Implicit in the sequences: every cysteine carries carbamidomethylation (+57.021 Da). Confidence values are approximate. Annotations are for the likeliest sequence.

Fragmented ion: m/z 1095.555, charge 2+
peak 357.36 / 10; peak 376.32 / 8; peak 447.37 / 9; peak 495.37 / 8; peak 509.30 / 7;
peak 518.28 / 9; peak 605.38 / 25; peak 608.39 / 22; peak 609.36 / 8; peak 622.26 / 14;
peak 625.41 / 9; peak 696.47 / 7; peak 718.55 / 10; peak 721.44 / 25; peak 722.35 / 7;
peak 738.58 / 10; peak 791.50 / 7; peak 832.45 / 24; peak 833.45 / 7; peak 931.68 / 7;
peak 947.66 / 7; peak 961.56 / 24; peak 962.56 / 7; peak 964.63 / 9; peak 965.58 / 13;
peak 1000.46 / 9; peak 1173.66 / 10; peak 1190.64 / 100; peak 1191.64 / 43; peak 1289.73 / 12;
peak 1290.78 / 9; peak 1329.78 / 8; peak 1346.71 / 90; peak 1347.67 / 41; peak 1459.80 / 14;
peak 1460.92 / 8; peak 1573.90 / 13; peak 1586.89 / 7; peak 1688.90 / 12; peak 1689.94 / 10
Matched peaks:
376.32 y3 +NSR
447.37 y4 +A
518.28 y5 +A
605.38 y6 +S
718.55 y7 +L
832.45 y8 +N
961.56 y9 +E
1190.64 y11 +TQ
1289.73 y12 +V
1346.71 y13 +G
1459.80 y14 +L
1573.90 y15 +N
1688.90 y16 +D
1000.46 b10
1173.66 y11-17
1329.78 y13-17
721.44 y14-18^2
833.45 y8 M+1
962.56 y9 M+1
1191.64 y11 M+1
1290.78 y12 M+1
1347.67 y13 M+1
1460.92 y14 M+1
1689.94 y16 M+1
Suggested sequence: LTSTVDNLGVTQENLSAANSR (confidence 99%)
PTMs: none; Monoisotopic mass: 2189.0924 Da; Matched intensity: 78%; Cleavages seen: 13 of 20; Measured neutral mass: 2189.095 Da

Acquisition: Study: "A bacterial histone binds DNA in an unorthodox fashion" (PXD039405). The sample: organism: Bdellovibrio bacteriovorus; material: cells; extract: sucrose gradient top fraction (soluble cytosolic proteins); method: LTQ Orbitrap Velos, CID, 120 min stepped gradient. The sample was digested using trypsin. Precursors were fragmented using CID. Low-resolution MS/MS; allow 0.5 m/z on fragment masses.